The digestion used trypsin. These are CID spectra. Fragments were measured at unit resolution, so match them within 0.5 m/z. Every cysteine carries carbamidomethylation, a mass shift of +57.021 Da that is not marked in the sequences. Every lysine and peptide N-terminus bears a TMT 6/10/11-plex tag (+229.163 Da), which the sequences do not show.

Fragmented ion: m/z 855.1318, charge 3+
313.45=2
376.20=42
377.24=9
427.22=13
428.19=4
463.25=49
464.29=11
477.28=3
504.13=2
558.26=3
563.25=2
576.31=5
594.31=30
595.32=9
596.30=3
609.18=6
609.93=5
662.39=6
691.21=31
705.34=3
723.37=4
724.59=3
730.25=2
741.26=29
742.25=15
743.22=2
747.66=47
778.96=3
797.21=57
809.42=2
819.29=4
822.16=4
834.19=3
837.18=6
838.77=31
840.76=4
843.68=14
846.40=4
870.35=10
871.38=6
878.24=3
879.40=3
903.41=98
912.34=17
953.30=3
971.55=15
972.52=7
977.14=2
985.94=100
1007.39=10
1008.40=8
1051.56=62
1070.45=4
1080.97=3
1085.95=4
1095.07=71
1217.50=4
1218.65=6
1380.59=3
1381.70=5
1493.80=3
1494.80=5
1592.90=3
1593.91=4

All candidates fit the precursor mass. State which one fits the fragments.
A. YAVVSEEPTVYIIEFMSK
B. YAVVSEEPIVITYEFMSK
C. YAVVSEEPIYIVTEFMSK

Option C.

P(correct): 0.99
Fragment assignments: 376.20 -> y1 | 377.24 -> y1 iso1 | 463.25 -> y2 | 563.25 -> b3 | 576.31 -> y3-18 | 594.31 -> y3 | 595.32 -> y3 iso1 | 609.18 -> b9^2 | 662.39 -> b4 | 691.21 -> b10^2 | 723.37 -> y4-18 | 730.25 -> y10^2 | 741.26 -> y4 | 742.25 -> y4 iso1 | 747.66 -> b11^2 | 778.96 -> y11^2 | 797.21 -> b12^2 | 838.77 -> b13-18^2 | 843.68 -> y12^2 | 870.35 -> y5 | 871.38 -> y5 iso1 | 878.24 -> b6 | 912.34 -> b14^2 | 971.55 -> y6 | 972.52 -> y6 iso1 | 985.94 -> b15^2 | 1007.39 -> b7 | 1008.40 -> b7 iso1 | 1070.45 -> y7 | 1217.50 -> b9 | 1380.59 -> b10 | 1493.80 -> b11 | 1592.90 -> b12